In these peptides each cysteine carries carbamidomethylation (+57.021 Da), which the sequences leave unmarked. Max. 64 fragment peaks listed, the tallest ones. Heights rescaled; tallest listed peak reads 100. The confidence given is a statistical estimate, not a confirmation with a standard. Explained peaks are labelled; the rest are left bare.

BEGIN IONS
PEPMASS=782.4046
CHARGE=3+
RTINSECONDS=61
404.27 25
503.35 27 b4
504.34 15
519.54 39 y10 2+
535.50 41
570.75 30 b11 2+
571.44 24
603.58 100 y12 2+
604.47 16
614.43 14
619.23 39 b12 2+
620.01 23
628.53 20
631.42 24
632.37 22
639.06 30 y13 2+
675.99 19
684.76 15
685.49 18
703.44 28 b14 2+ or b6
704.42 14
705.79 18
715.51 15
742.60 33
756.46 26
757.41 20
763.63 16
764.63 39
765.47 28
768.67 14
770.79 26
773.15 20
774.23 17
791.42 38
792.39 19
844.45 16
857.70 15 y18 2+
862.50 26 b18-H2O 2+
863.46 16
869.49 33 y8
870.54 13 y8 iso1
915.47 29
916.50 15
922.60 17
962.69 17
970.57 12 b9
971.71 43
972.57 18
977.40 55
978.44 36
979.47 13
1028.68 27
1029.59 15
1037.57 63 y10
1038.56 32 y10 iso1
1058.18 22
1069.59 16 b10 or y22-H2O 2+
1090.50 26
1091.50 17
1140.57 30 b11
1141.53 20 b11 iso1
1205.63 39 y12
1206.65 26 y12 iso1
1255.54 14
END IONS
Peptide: (ac)-FGQQEAAPVVAPAPAPAPEVQTK
Posterior probability: 35%

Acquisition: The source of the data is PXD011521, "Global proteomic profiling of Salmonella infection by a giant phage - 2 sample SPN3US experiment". Protease: trypsin. Mass spectrometer used: LTQ Orbitrap Velos. Fragment m/z values are accurate only to about 0.5.